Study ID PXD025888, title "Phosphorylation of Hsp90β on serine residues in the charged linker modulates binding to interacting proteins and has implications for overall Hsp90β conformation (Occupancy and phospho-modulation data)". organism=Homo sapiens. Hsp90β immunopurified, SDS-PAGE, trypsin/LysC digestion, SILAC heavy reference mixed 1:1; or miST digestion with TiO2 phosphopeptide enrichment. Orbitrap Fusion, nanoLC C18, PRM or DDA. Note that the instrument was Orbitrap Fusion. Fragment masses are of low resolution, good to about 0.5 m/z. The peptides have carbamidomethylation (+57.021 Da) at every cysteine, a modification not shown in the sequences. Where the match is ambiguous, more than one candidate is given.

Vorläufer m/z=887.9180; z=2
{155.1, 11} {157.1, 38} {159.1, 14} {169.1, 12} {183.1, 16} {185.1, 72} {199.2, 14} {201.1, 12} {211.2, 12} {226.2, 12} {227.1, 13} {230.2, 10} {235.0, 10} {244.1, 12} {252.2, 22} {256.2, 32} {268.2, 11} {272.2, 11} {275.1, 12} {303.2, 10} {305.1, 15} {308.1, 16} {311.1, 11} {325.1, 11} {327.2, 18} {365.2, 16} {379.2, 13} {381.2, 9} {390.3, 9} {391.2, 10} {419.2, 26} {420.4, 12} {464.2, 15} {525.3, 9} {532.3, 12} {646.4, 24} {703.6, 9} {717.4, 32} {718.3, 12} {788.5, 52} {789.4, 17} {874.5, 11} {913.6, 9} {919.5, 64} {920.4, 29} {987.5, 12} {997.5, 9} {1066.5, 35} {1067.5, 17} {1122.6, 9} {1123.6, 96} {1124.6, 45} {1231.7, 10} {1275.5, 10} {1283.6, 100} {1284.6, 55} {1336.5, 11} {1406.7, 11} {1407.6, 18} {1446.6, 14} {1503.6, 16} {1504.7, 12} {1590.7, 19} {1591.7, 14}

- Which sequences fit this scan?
  ALSGYCGFMAANLYAR[+10.0083] - 0.99

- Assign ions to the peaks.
  256.2 (y2); 419.2 (y3); 532.3 (y4); 646.4 (y5); 717.4 (y6); 788.5 (y7); 919.5 (y8); 1066.5 (y9); 1123.6 (y10); 1283.6 (y11); 1446.6 (y12); 1503.6 (y13); 272.2 (b3); 987.5 (b9); 311.1 (b4-H2O); 157.1 (a2); 244.1 (a3); 464.2 (a5); 185.1 (y1 or b2); 1590.7 (y14 or b15); 718.3 (y6 M+1); 789.4 (y7 M+1); 920.4 (y8 M+1); 1067.5 (y9 M+1); 1124.6 (y10 M+1); 1284.6 (y11 M+1); 1504.7 (y13 M+1)

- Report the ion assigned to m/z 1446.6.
  m/z 1446.6 is due to y12, that is, the last 12 residues (YCGFMAANLYAR), charge 1+.